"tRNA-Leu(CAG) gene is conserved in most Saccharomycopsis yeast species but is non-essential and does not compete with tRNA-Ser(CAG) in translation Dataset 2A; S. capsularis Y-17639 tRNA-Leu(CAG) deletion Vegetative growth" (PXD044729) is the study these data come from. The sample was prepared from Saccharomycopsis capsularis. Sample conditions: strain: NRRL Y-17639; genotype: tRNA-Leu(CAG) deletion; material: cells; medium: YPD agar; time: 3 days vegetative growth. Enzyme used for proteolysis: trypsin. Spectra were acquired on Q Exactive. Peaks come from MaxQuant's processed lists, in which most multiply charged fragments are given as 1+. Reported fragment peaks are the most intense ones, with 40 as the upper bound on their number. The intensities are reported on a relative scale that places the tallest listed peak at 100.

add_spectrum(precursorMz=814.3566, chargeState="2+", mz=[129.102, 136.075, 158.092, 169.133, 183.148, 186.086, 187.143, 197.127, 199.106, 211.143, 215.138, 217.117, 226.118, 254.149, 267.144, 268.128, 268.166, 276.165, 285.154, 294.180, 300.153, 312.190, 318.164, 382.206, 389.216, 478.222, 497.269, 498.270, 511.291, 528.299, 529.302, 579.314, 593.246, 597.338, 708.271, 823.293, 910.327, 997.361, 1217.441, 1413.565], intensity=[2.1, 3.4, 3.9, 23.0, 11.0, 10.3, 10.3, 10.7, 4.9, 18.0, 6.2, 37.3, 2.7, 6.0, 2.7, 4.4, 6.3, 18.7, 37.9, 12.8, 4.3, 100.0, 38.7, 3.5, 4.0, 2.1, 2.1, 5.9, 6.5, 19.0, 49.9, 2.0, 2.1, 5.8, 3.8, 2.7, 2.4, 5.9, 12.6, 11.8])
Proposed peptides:
1) TIPVGYSSN[+0.9840]DDSDTR (98%)
Modifications: deamidation on N9; Calculated monoisotopic mass: 1626.7009 Da; Precursor error: -1.4 ppm; Backbone bonds with an ion: 10 of 14; Protein: 1,3-beta-glucanosyltransferase (DASC09_025890, A0AAV5QLE5); Location: 215-229; Stretches of unproven order: T1-I2, G5-Y6, S12-D13, T14-R15
What each peak is: 136.08 Y immonium, 158.09 y1-NH3+, 183.15 IP-CO internal, 187.14 a2+, 197.13 b2-H2O+, 211.14 IP internal, 215.14 b2+, 254.15 PVG internal, 276.17 y2+, 294.18 b3-H2O+, 312.19 b3+, 478.22 y4+, 593.25 y5+, 708.27 y6+, 823.29 y7+, 910.33 y8+, 997.36 y9+, 1217.44 y11+, 1413.57 y13+